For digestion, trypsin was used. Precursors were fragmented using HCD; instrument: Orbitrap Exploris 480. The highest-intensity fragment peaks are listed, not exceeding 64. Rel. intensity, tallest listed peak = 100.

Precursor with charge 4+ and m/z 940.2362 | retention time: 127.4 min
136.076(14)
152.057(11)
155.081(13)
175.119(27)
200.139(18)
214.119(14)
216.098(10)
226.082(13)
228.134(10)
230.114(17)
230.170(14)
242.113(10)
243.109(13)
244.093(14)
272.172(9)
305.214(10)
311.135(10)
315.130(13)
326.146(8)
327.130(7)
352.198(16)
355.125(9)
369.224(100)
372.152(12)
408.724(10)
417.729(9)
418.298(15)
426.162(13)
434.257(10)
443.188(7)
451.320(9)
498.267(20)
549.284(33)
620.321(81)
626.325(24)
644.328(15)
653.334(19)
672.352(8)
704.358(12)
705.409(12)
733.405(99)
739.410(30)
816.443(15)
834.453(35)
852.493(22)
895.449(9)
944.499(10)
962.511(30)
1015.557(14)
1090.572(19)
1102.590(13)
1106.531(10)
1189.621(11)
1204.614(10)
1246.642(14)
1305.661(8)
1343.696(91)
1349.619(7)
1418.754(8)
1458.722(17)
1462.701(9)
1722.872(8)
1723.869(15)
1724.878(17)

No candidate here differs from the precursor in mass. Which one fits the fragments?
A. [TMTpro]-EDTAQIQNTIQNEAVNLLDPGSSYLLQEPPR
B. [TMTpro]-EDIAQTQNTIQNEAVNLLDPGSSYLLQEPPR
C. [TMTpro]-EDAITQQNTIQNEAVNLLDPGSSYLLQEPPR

[TMTpro]-EDAITQQNTIQNEAVNLLDPGSSYLLQEPPR, choice C.

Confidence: 0.99
Peak labels: 136.076 is imm. Y, 155.081 is PG internal, 175.119 is y1, 200.139 is NL-CO internal, 214.119 is VN internal, 216.098 is NT internal, 226.082 is NE-H2O internal, 228.134 is NL internal, 230.114 is TQ internal, 242.113 is PGS internal, 243.109 is QN internal, 244.093 is NE internal, 272.172 is y2, 305.214 is cleaved tag, 315.130 is NEA internal, 352.198 is y3-NH3, 369.224 is y3, 372.152 is QNE internal, 434.257 is b1, 443.188 is QNEA internal, 498.267 is y4, 549.284 is b2, 620.321 is b3, 626.325 is y5, 672.352 is y12 2+, 705.409 is a4, 733.405 is b4, 739.410 is y6, 816.443 is b5-H2O, 834.453 is b5, 852.493 is y7, 944.499 is b6-H2O, 962.511 is b6, 1015.557 is y8, 1090.572 is b7, 1102.590 is y9, 1189.621 is y10, 1204.614 is b8, 1246.642 is y11, 1305.661 is b9, 1343.696 is y12, 1418.754 is b10, 1458.722 is y13